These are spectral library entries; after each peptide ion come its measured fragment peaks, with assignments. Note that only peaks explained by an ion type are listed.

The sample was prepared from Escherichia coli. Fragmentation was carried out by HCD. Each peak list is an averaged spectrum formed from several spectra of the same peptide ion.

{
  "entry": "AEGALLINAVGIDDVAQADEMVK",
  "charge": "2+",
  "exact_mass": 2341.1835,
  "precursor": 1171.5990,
  "peakList": [[242.150, 60, "internal-GAL"], [258.109, 29, "b3"], [301.152, 10, "a4"], [329.146, 28, "b4"], [355.234, 22, "internal-GALL"], [371.193, 13, "internal-EGAL"], [414.236, 22, "a5"], [424.219, 11, "b5-H2O"], [442.230, 45, "b5"], [506.266, 17, "y4"], [527.321, 28, "a6"], [537.305, 14, "b6-H2O"], [555.315, 59, "b6"], [621.292, 16, "y5"], [668.397, 17, "b7"], [692.329, 24, "y6"], [765.416, 10, "b8-NH3"], [803.364, 11, "y7-NH3"], [820.387, 18, "y7"], [836.456, 12, "b9-NH3"], [853.482, 21, "b9"], [891.423, 34, "y8"], [990.494, 20, "y9"], [1105.521, 21, "y10"], [1220.547, 39, "y11"], [1333.635, 17, "y12"], [1390.655, 100, "y13"], [1489.724, 41, "y14"], [1560.761, 24, "y15"], [1674.808, 47, "y16"], [1787.894, 21, "y17"]]
}
Match probability: 99%

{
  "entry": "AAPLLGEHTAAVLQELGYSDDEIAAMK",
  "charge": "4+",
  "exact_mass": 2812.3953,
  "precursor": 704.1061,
  "peakList": [[278.153, 18, "y2"], [349.192, 18, "y3"], [420.228, 32, "y4"], [445.741, 32, "b9++"], [777.384, 23, "y7"], [836.466, 16, "b17++"], [892.403, 35, "y8"], [979.443, 100, "y9"], [1032.548, 25, "b11"], [1131.615, 36, "b12"], [1142.499, 28, "y10"], [1199.526, 86, "y11"], [1244.699, 15, "b13"]]
}
Match probability: 99%

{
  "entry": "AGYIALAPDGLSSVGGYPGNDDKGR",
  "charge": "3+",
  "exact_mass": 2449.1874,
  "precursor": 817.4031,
  "peakList": [[175.119, 15, "y1"], [213.087, 11, "internal-PD"], [232.141, 7, "y2"], [270.108, 21, "internal-PDG"], [292.129, 53, "b3"], [298.213, 7, "internal-IAL"], [334.177, 7, "internal-GYI"], [360.236, 30, "y3"], [377.219, 17, "a4"], [383.194, 15, "internal-PDGL"], [405.214, 22, "b4"], [429.708, 8, "y8++"], [448.257, 21, "a5"], [470.223, 10, "internal-PDGLS"], [475.264, 16, "y4"], [476.253, 32, "b5"], [589.339, 12, "b6"], [761.356, 9, "y7"], [789.879, 16, "y16++"], [841.387, 7, "y8-NH3"], [858.408, 100, "y8"], [887.413, 12, "y18-NH3++"], [895.921, 85, "y18++"], [922.435, 8, "y19-H2O++"], [931.439, 42, "y19++"], [987.986, 17, "y20++"], [988.481, 24, "y20++ isotope"], [1021.473, 12, "y9"], [1078.495, 19, "y10"], [1135.515, 83, "y11"], [1234.591, 20, "y12"], [1321.608, 24, "y13"], [1408.648, 33, "y14"]]
}
Match probability: 99%